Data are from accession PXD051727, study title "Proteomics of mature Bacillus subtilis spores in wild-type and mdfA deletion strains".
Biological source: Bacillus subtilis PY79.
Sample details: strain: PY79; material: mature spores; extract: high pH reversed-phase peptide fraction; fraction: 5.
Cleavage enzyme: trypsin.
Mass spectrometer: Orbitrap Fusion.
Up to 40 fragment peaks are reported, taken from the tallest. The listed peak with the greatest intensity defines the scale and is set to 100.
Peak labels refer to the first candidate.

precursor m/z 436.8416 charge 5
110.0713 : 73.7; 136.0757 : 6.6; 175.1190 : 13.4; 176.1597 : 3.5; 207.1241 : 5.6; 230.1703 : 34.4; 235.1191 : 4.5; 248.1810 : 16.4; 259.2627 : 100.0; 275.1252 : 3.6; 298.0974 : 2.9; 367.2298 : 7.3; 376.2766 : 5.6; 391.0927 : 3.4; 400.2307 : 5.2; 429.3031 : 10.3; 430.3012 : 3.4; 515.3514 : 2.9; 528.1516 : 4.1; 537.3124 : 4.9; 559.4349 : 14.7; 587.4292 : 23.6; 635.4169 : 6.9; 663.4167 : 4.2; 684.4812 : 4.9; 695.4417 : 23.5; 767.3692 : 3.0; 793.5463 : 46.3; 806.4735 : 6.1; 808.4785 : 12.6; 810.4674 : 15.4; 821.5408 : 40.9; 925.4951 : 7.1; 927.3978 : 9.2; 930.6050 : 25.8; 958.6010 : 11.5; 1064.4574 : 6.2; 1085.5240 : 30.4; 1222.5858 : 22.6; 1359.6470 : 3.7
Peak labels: 175.1190 -> y1+, 695.4417 -> y3+, 810.4674 -> y4+, 925.4951 -> y5+, 1085.5240 -> y6+, 1222.5858 -> y7+, 1359.6470 -> y8+, 587.4292 -> b1+, 684.4812 -> b2+, 821.5408 -> b3+, 958.6010 -> b4+, 515.3514 -> y2-NH3+, 559.4349 -> a1+, 793.5463 -> a3+, 930.6050 -> a4+, 207.1241 -> int(PH-CO), 235.1191 -> int(PH), 275.1252 -> int(HH), 298.0974 -> int(HC[Carbamidomethyl]), 391.0927 -> int(C[Carbamidomethyl]DD), 528.1516 -> int(HC[Carbamidomethyl]DD), 110.0713 -> Imm-H, 136.0757 -> Imm-Y, 230.1703 -> tag ion
Match: [TMT6plex]-K[TMT6plex]PHHHC[Carbamidomethyl]DDYK[TMT6plex]R
Est. probability: 0.99
Mods: a TMT 6/10/11-plex tag on the N-terminus, a TMT 6/10/11-plex tag on K1, carbamidomethylation on C6 and a TMT 6/10/11-plex tag on K10
Error: +1.8 ppm
Protein: Spore coat protein G (cotG, P39801)
Location: 161-171
Taxon: Bacillus subtilis